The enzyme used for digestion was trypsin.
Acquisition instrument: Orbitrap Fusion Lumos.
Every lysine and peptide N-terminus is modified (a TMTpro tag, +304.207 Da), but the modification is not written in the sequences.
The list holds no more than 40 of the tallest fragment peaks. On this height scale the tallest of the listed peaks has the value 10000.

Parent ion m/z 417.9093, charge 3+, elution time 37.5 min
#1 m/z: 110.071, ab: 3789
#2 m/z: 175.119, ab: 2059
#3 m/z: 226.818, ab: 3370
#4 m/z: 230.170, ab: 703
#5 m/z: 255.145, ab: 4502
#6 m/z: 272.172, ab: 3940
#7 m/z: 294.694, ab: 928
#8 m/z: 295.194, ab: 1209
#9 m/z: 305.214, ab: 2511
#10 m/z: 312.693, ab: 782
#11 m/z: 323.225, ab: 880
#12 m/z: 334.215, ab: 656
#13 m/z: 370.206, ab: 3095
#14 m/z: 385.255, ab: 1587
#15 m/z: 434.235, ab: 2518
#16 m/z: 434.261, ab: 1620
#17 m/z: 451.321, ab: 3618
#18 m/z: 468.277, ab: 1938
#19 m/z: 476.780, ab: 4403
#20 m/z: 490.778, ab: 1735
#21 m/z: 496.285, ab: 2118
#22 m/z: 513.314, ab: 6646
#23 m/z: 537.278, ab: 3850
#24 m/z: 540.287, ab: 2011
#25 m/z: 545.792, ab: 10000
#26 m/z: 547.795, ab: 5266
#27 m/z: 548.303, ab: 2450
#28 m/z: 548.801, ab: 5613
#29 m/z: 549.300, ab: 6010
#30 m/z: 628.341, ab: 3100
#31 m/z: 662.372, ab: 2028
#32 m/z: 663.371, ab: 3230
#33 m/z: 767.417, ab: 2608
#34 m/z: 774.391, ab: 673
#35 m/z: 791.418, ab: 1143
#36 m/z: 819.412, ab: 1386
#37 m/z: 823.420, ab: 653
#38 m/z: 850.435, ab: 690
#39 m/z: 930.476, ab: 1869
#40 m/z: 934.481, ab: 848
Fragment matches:
| m/z | ion |
|---|---|
| 175.119 | y1 |
| 272.172 | y2 |
| 385.255 | y3 |
| 513.314 | y4 |
| 628.341 | y5 |
| 468.277 | b1 |
| 312.693 | b2++ |
| 370.206 | b3++ |
| 434.235 | b4++ |
| 490.778 | b5++ |
| 255.145 | y2-NH3 |
| 496.285 | y4-NH3 |
| 767.417 | y6-NH3 |
| 850.435 | b4-NH3 |
| 305.214 | intact tag |
Likeliest peptide: YRDQLPR, very strong, 99%
Mods: only the fixed ones
Molecular formula: C49[13C]7H91N15[15N]2O15
Calculated mass: 1250.7056 Da
Error: +0.4 ppm
Explained intensity: 37%
Cleavages seen: 6 of 6
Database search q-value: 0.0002
Stretches of unproven order: none